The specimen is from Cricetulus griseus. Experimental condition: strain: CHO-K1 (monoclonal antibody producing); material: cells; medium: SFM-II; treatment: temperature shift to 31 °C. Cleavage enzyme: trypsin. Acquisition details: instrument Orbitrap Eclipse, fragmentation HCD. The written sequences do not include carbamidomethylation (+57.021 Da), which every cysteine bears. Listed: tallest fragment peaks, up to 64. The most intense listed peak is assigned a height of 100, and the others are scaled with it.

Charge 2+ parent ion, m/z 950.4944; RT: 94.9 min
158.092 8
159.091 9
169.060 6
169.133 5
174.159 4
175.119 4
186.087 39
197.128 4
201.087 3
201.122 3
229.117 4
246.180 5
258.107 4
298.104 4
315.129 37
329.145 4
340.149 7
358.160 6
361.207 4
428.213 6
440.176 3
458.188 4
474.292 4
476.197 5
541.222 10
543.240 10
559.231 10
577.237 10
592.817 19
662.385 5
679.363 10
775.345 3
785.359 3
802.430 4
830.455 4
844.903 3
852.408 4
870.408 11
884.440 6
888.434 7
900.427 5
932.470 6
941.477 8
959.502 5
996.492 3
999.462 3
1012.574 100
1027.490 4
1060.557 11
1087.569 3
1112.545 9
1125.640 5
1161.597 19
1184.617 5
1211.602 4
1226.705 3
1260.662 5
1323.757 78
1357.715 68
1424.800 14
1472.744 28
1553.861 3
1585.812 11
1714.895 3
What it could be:
1) TSSAETPTIPLGSAVEAIR (prob. 0.90)
Calculated mass: 1898.9949 Da | Error: -10.9 ppm | Intensity explained: 40% | Bond coverage: 8 of 18 | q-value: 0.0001 | Neutral mass: 1898.974 Da | Residues the ladder does not order: T1-A4, P10-L11, G12-I18
Assignments: 175.119 [y1+] | 802.430 [y8+] | 1012.574 [y10+] | 1125.640 [y11+] | 1226.705 [y12+] | 1323.757 [y13+] | 662.385 [y13++] | 1424.800 [y14+] | 1553.861 [y15+] | 476.197 [b5+] | 577.237 [b6+] | 775.345 [b8+] | 888.434 [b9+] | 158.092 [y1-NH3+] | 258.107 [b3-H2O+] | 329.145 [b4-H2O+] | 458.188 [b5-H2O+] | 559.231 [b6-H2O+] | 870.408 [b9-H2O+]
Further peaks fit a co-eluting peptide: NAELDPVTTEEQVLDVK [z=2] - 186.087 [b2+] | 246.180 [y2+] | 315.129 [b3+] | 361.207 [y3+] | 428.213 [b4+] | 474.292 [y4+] | 543.240 [b5+] | 830.455 [y7+] | 959.502 [y8+] | 1161.597 [y10+] | 1260.662 [y11+] | 1357.715 [y12+] | 1472.744 [y13+]